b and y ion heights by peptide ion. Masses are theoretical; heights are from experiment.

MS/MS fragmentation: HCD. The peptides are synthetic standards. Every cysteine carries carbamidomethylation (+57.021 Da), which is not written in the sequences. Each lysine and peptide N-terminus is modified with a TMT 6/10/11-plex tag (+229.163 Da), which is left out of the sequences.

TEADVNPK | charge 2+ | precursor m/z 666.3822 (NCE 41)
331.218=140 (b1+)
376.276=230 (y1+)
460.260=250 (b2+)
473.328=1000 (y2+)
531.298=110 (b3+)
587.371=190 (y3+)
646.325=910 (b4+)
686.440=200 (y4+)
745.393=260 (b5+)
801.467=60 (y5+)
859.436=450 (b6+)
1001.547=70 (y7+)

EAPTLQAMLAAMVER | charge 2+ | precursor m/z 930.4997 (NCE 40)
175.119=390 (y1+)
304.162=40 (y2+)
359.213=1000 (b1+)
403.230=40 (y3+)
430.250=510 (b2+)
527.303=40 (b3+)
534.270=50 (y4+)
605.308=70 (y5+)
628.350=210 (b4+)
676.345=90 (y6+)
741.434=140 (b5+)
789.429=70 (y7+)
869.493=120 (b6+)
920.469=70 (y8+)
940.530=120 (b7+)
991.506=100 (y9+)
1071.571=70 (b8+)
1119.565=90 (y10+)
1184.655=20 (b9+)
1232.649=50 (y11+)
1255.692=20 (b10+)
1326.729=20 (b11+)
1333.697=30 (y12+)
1430.749=150 (y13+)
1501.786=70 (y14+)

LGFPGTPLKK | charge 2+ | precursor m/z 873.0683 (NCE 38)
343.254=510 (b1+)
376.276=400 (y1+)
400.276=950 (b2+)
522.863=30 (y5++)
547.344=1000 (b3+)
599.900=480 (y7++)
644.397=40 (b4+)
673.434=80 (y8++)
685.434=80 (b9++)
701.418=130 (b5+)
701.945=50 (y9++)
733.534=270 (y2+)
802.466=240 (b6+)
846.618=40 (y3+)
943.670=730 (y4+)
1012.603=50 (b8+)
1044.718=150 (y5+)
1101.740=90 (y6+)
1198.792=750 (y7+)
1345.861=70 (y8+)
1369.861=40 (b9+)
1402.882=180 (y9+)

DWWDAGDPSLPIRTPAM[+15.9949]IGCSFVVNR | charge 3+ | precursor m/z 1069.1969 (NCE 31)
175.119=53 (y1+)
345.197=123 (b1+)
531.276=70 (b2+)
717.356=53 (b3+)
832.383=228 (b4+)
869.941=18 (b13++)
903.420=35 (b5+)
917.477=18 (y16++)
920.465=18 (b14++)
960.441=18 (b6+)
1004.510=18 (b16++)
1051.535=18 (y9+)
1066.061=877 (y19++)
1075.468=1000 (b7+)
1187.604=88 (y22++)
1366.661=18 (y12+)
1372.637=18 (b10+)

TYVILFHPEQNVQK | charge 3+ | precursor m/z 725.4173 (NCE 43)
331.218=170 (b1+)
376.276=430 (y1+)
494.281=390 (b2+)
504.334=380 (y2+)
593.350=1000 (b3+)
603.403=170 (y3+)
706.434=980 (b4+)
717.446=150 (y4+)
819.518=720 (b5+)
845.504=60 (y5+)
966.586=150 (b6+)
974.547=60 (y6+)
1071.600=150 (y7+)

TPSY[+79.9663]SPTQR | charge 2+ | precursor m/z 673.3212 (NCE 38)
175.119=510 (y1+)
303.178=190 (y2+)
331.218=1000 (b1+)
404.225=20 (y3+)
501.278=160 (y4+)
508.216=120 (y8++)
515.303=40 (b3+)
588.310=60 (y5+)
758.332=60 (b4+)
831.340=40 (y6+)
845.364=210 (b5+)
918.372=80 (y7+)
1015.424=880 (y8+)
1043.465=60 (b7+)
1171.523=110 (b8+)

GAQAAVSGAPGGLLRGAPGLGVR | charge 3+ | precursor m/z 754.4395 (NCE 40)
175.119=700 (y1+)
274.187=20 (y2+)
287.192=240 (b1+)
299.687=30 (y6++)
331.209=60 (y3+)
358.229=290 (b2+)
441.767=30 (y9++)
444.293=40 (y4+)
486.287=500 (b3+)
498.309=20 (y10++)
501.314=30 (y5+)
557.324=710 (b4+)
583.362=40 (y12++)
598.367=310 (y6+)
628.362=1000 (b5+)
660.399=240 (y14++)
669.404=90 (y7+)
695.917=70 (y15++)
724.428=150 (y16++)
726.426=560 (y8+)
727.430=490 (b6+)
767.944=250 (y17++)
768.446=260 (b15++)
796.957=40 (b16++)
814.462=180 (b7+)
817.478=190 (y18++)
832.476=70 (b17++)
852.997=260 (y19++)
871.484=370 (b8+)
888.516=310 (y20++)
909.513=120 (b19++)
942.521=390 (b9+)
952.545=220 (y21++)
966.055=60 (b20++)
988.063=130 (y22++)
994.566=220 (b21++)
1044.100=180 (b22++)
1153.616=50 (b12+)
1319.791=60 (y14+)
1379.784=40 (b14+)
1534.881=30 (y17+)
1535.885=20 (b15+)

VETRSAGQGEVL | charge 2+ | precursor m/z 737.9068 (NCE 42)
132.102=130 (y1+)
231.170=310 (y2+)
329.239=400 (b1+)
437.253=40 (b6++)
458.281=480 (b2+)
465.764=80 (b7++)
529.793=150 (b8++)
558.304=300 (b9++)
559.329=180 (b3+)
602.314=40 (y6+)
622.825=1000 (b10++)
672.359=110 (b11++)
715.430=40 (b4+)
760.384=30 (y8+)
802.462=20 (b5+)
916.485=50 (y9+)
930.521=80 (b7+)
1017.532=270 (y10+)
1115.601=40 (b9+)
1146.575=110 (y11+)
1244.643=90 (b10+)

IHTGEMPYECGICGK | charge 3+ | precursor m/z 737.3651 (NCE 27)
297.168=170 (y3++)
319.695=10 (b4++)
343.254=20 (b1+)
353.710=40 (y4++)
376.276=70 (y1+)
384.216=240 (b5++)
433.297=440 (y2+)
449.736=310 (b6++)
462.236=130 (y6++)
480.313=60 (b2+)
498.263=160 (b7++)
526.757=20 (y7++)
579.794=150 (b8++)
581.361=30 (b3+)
593.328=1000 (y3+)
638.382=20 (b4+)
644.316=320 (b9++)
656.815=240 (y9++)
706.412=110 (y4+)
722.335=30 (y10++)
724.331=140 (b10++)
752.842=370 (b11++)
763.433=280 (y5+)
767.425=160 (b5+)
809.384=100 (b12++)
889.399=20 (b13++)
898.465=360 (b6+)
923.464=170 (y6+)
1052.507=60 (y7+)
1158.582=40 (b8+)
1215.570=20 (y8+)
1287.624=50 (b9+)
1312.623=30 (y9+)
1504.676=10 (b11+)

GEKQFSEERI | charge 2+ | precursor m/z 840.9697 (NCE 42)
287.192=240 (b1+)
288.203=640 (y2+)
416.234=420 (b2+)
417.246=1000 (y3+)
568.329=280 (b6++)
632.851=440 (b7++)
633.356=590 (y8++)
697.372=310 (b8++)
697.878=380 (y9++)
773.492=360 (b3+)
775.422=240 (b9++)
780.389=260 (y6+)
901.551=240 (b4+)
1135.651=220 (b6+)
1264.694=350 (b7+)
1265.705=270 (y8+)
1394.748=330 (y9+)

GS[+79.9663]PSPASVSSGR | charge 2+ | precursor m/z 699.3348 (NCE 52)
175.119=670 (y1+)
232.140=220 (y2+)
287.192=1000 (b1+)
319.172=240 (y3+)
406.204=240 (y4+)
424.217=120 (y9++)
454.190=70 (b2+)
505.273=120 (y5+)
592.305=110 (y6+)
663.342=50 (y7+)
760.395=190 (y8+)
847.427=60 (y9+)
944.480=130 (y10+)

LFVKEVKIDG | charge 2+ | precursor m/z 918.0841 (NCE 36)
343.254=320 (b1+)
490.323=240 (b2+)
538.349=70 (b5++)
587.884=30 (b6++)
589.391=140 (b3+)
623.892=50 (y7++)
661.408=140 (y4+)
673.426=50 (y8++)
746.961=140 (y9++)
760.477=130 (y5+)
766.513=510 (b7++)
823.055=200 (b8++)
880.568=1000 (b9++)
889.519=110 (y6+)
946.649=130 (b4+)
1075.692=170 (b5+)
1174.760=110 (b6+)
1246.777=90 (y7+)
1345.846=80 (y8+)
1492.914=100 (y9+)

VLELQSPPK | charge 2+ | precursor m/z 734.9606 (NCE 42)
329.239=720 (b1+)
376.276=690 (y1+)
442.323=420 (b2+)
473.328=540 (y2+)
570.381=790 (y3+)
571.365=1000 (b3+)
657.413=280 (y4+)
684.449=320 (b4+)
785.472=50 (y5+)
812.508=270 (b5+)
898.556=40 (y6+)
899.540=120 (b6+)
1027.599=20 (y7+)
1140.683=20 (y8+)

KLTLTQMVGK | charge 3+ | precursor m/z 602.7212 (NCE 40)
294.218=160 (b1++)
350.760=200 (b2++)
376.276=170 (y1+)
401.284=730 (b3++)
433.297=1000 (y2+)
457.826=370 (b4++)
508.349=420 (b5++)
532.366=580 (y3+)
553.826=80 (y8++)
572.379=770 (b6++)
587.428=110 (b1+)
637.899=220 (b7++)
663.406=380 (y4+)
687.433=50 (b8++)
700.512=60 (b2+)
715.944=20 (b9++)
791.465=120 (y5+)
801.560=80 (b3+)
892.512=120 (y6+)
914.644=60 (b4+)
1005.596=30 (y7+)
1015.692=60 (b5+)
1106.644=30 (y8+)
1143.750=50 (b6+)
1219.728=20 (y9+)
1274.791=20 (b7+)